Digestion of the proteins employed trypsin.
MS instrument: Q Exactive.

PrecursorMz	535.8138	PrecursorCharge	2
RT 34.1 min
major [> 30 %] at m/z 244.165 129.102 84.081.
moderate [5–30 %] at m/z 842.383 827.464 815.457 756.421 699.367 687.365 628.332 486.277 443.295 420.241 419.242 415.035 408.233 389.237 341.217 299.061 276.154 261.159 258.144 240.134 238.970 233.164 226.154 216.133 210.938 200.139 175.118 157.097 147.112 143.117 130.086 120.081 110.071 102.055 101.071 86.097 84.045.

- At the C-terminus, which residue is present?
  Lysine (K)

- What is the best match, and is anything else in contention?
  VGVKEDAKPK
Confidence in the match: 99%
Other contenders: none in contention

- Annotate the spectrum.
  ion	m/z
E-H2O immonium	84.045
K-NH3 immonium	84.081
E immonium	102.055
a(2)	129.102
y(1)-NH3	130.086
y(1)	147.112
b(2)	157.097
int. AK	200.139
y(2)-H2O	226.154
int. KE-H2O	240.134
y(2)	244.165
int. KE	258.144
y(7)++	408.233
y(4)	443.295
y(9)++	486.277
b(6)	628.332
y(6)	687.365
b(7)	699.367
y(7)	815.457
b(8)	827.464

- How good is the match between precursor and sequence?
  The m/z should be 535.8139 in theory, so the error is -0.1 ppm.

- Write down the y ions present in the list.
  y1, y2, y4, y6, y7 and y9.